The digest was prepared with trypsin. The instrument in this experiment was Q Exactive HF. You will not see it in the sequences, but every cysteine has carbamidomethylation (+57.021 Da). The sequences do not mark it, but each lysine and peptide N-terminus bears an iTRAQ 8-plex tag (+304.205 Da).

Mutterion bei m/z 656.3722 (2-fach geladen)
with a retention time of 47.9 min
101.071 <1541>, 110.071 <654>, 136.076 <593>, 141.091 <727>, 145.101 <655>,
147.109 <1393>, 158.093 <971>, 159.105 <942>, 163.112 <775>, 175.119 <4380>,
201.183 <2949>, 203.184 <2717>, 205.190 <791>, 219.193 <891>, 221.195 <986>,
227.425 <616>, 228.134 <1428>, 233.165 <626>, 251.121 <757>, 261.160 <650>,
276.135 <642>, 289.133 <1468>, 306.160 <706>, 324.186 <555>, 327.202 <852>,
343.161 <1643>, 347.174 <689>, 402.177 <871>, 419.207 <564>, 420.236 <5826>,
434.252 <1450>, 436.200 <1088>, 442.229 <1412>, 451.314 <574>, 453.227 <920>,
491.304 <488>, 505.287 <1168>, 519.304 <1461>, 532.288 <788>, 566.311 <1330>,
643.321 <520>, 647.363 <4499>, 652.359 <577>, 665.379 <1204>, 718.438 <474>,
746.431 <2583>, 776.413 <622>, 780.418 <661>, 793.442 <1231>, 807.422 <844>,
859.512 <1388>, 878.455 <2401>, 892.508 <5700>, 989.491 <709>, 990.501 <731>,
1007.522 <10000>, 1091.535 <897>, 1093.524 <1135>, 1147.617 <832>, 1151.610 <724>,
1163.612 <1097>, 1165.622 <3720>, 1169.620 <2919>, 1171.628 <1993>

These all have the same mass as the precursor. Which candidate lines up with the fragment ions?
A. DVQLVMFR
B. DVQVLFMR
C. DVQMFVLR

B

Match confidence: confident
Assigned peaks:
y1+: 175.119
y2+: 306.160
y3+: 453.227
y4+: 566.311
y5+: 665.379
y6+: 793.442
y7+: 892.508
b1+: 420.236
b2+: 519.304
b3+: 647.363
b4+: 746.431
b5+: 859.512
y1-NH3+: 158.093
y2-NH3+: 289.133
y3-NH3+: 436.200
y6-NH3+: 776.413
a2+: 491.304
a4+: 718.438
int VQV: 327.202
imm(Q): 101.071